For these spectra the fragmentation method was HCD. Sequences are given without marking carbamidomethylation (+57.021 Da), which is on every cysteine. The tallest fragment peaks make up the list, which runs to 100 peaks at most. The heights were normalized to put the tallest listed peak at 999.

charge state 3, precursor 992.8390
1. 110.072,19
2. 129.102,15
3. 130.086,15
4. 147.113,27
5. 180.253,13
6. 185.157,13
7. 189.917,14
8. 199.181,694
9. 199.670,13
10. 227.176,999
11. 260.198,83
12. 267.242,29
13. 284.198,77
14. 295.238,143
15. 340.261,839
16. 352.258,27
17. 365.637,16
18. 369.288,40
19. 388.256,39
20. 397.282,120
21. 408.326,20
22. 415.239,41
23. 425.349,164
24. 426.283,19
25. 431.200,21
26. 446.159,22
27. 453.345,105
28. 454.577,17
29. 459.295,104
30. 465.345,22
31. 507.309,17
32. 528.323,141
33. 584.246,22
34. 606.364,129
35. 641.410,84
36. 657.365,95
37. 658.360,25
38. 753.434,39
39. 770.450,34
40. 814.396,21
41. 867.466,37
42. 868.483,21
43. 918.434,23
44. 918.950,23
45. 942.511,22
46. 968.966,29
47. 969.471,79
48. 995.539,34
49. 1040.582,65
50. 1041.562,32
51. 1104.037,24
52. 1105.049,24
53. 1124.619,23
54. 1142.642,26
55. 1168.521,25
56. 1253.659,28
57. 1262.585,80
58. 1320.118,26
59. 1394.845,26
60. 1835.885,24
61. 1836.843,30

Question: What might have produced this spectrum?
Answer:
- LLLIGMEGNVTPAHYDEQQNFFAQIK, 99%

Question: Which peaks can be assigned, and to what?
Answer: 110.072 (imm(H)), 129.102 (y1-H2O+), 130.086 (y1-NH3+), 147.113 (y1+), 199.181 (a2+), 227.176 (b2+), 260.198 (y2+), 284.198 (int LIG), 340.261 (b3+), 388.256 (y3+), 397.282 (int LLIG), 415.239 (int LIGM), 425.349 (a4+), 431.200 (int IGME), 453.345 (b4+), 459.295 (y4+), 584.246 (int PAHYD), 606.364 (y5+), 641.410 (b6+), 753.434 (y6+), 770.450 (b7+), 867.466 (y7+), 918.434 (y15++), 918.950 (b17-NH3++), 968.966 (y16++), 995.539 (y8+), 1040.582 (b10+), 1104.037 (y19++), 1124.619 (b11-NH3+), 1262.585 (y22++), 1835.885 (y15+)